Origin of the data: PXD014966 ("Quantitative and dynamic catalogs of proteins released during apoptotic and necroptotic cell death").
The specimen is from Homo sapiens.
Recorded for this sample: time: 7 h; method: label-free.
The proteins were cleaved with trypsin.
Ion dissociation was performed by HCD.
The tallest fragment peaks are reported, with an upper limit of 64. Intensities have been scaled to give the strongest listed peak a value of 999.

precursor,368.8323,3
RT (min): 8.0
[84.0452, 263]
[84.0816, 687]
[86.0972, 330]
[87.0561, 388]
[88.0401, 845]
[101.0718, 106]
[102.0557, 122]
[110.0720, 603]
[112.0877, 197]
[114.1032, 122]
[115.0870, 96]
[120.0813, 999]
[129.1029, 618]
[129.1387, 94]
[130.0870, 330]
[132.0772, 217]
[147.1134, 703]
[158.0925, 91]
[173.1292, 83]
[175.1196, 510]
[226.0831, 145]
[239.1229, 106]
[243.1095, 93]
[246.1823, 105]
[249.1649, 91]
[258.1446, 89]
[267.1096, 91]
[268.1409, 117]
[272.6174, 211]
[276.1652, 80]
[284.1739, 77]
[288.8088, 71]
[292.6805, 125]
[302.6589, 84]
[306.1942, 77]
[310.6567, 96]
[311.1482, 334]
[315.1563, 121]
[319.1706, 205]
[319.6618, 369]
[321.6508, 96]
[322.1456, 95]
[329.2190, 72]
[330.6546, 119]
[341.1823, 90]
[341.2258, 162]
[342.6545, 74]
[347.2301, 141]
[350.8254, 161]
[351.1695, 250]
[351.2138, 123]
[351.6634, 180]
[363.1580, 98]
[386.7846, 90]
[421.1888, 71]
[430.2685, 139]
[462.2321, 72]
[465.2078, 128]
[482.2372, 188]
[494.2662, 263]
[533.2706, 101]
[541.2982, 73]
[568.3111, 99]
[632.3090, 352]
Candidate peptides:
#1 (pyro)-QEHGHQETR	0.85
Elemental formula: C44H65N17O17 | Monoisotopic mass: 1103.4744 Da | Mass error: +0.6 ppm | Intensity explained: 17% | Measured neutral mass: 1103.475 Da | Order taken from the database: Q1-E2, H3-H5, Q6-E7
Peak assignments:
[84.0452, 263] = a_1
[84.0816, 687] = none
[86.0972, 330] = none
[87.0561, 388] = none
[88.0401, 845] = none
[101.0718, 106] = imm(Q)
[102.0557, 122] = imm(E)
[110.0720, 603] = imm(H)
[112.0877, 197] = imm(R-17)
[114.1032, 122] = none
[115.0870, 96] = none
[120.0813, 999] = none
[129.1029, 618] = none
[129.1387, 94] = none
[130.0870, 330] = none
[132.0772, 217] = none
[147.1134, 703] = none
[158.0925, 91] = y_1-17
[173.1292, 83] = none
[175.1196, 510] = y_1
[226.0831, 145] = none
[239.1229, 106] = none
[243.1095, 93] = none
[246.1823, 105] = none
[249.1649, 91] = none
[258.1446, 89] = none
[267.1096, 91] = none
[268.1409, 117] = none
[272.6174, 211] = none
[276.1652, 80] = y_2
[284.1739, 77] = none
[288.8088, 71] = y_7^3
[292.6805, 125] = none
[302.6589, 84] = none
[306.1942, 77] = none
[310.6567, 96] = none
[311.1482, 334] = none
[315.1563, 121] = none
[319.1706, 205] = none
[319.6618, 369] = none
[321.6508, 96] = none
[322.1456, 95] = none
[329.2190, 72] = none
[330.6546, 119] = none
[341.1823, 90] = none
[341.2258, 162] = none
[342.6545, 74] = none
[347.2301, 141] = none
[350.8254, 161] = none
[351.1695, 250] = none
[351.2138, 123] = none
[351.6634, 180] = none
[363.1580, 98] = parent-17^3
[386.7846, 90] = none
[421.1888, 71] = none
[430.2685, 139] = none
[462.2321, 72] = none
[465.2078, 128] = none
[482.2372, 188] = none
[494.2662, 263] = none
[533.2706, 101] = y_4
[541.2982, 73] = none
[568.3111, 99] = none
[632.3090, 352] = none